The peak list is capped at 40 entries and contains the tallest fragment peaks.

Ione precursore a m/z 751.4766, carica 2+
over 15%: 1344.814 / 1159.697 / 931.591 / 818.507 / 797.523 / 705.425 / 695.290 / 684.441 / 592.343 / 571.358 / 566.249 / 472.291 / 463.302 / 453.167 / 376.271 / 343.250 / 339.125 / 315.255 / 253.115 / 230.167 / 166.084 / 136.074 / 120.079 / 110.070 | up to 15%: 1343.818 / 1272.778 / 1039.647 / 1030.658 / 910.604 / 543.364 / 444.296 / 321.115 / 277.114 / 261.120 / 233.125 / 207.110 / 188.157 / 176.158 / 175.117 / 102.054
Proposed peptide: (tmt)-IEVIIIESK(tmt)
Confidence in the match: high
Lower-ranked matches: none in contention
Modifications: a TMT 6/10/11-plex tag on the N-terminus and a TMT 6/10/11-plex tag on K9; Chemical formula: C64[13C]8H126N12[15N]2O19; Precursor mass error: -9.7 ppm; Explained intensity: 52%; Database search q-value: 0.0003; Protein match: Calx-beta domain-containing protein (NEMVEDRAFT_v1g239709, A7RP49); Residues: 662-670; Observed mass: 1500.939 Da
Fragment assignments: {"230.167": "whole tag", "472.291": "b2", "684.441": "b4", "571.358": "b3", "797.523": "b5", "463.302": "y2", "705.425": "y4", "818.507": "y5", "343.250": "b1", "592.343": "y3", "931.591": "y6", "315.255": "a1", "376.271": "y1", "1159.697": "y8", "102.054": "Imm-E", "910.604": "b6", "1030.658": "y7", "1039.647": "b7", "543.364": "a3", "444.296": "a2"}

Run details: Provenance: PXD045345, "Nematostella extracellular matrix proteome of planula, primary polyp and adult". The sample analysed here came from Nematostella vectensis. Recorded for this sample: material: decellularized mesoglea (extracellular matrix). Protease for the digest: trypsin. Tandem mass spectra were obtained on Q Exactive.